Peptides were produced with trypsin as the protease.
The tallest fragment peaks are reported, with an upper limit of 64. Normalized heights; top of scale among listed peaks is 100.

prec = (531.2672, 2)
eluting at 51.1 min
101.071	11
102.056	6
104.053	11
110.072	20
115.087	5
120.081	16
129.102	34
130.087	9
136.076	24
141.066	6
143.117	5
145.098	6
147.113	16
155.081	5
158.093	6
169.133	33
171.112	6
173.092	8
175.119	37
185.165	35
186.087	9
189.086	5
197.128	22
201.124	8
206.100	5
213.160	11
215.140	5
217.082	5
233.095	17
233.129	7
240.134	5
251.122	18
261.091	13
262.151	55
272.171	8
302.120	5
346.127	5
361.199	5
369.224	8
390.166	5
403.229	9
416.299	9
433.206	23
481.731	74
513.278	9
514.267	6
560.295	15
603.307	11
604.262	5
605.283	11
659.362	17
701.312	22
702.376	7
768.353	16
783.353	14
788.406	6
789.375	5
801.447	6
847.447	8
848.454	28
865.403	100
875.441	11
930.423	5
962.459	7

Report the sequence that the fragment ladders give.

The precursor m/z of 531.2672 at charge 2+ translates to a neutral mass of 1060.520 Da.

The y ladder begins at 19.018 (water plus a proton) and is read from the C-terminus:
y1 175.119: +156.101 = R
y2 262.151: +87.032 = S
y? 605.283: +343.132 = unidentified residues
y? 768.353: +163.070 = Y
y? 865.403: +97.050 = P
y? 962.459: +97.056 = P
Difference between MH+ and the last y ion: 99.07 = V

These singly charged ions give only part of the sequence: VPPY[gap 343.132]SR.

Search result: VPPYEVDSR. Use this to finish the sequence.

343.132: EVD, 343.138 by calculation
Total: 1060.519 Da calculated, 1060.520 Da from the precursor.

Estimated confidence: 0.99
Annotated peaks:
865.403,y7
481.731,y8 2+
262.151,y2
175.119,y1
169.133,a2
136.076,imm. Y
433.206,y7 2+
701.312,int. PPYEVD
197.128,b2
768.353,y6
605.283,y5
962.459,y8
102.056,imm. E
158.093,y1-NH3
604.262,int. PYEVD
390.166,int. PYE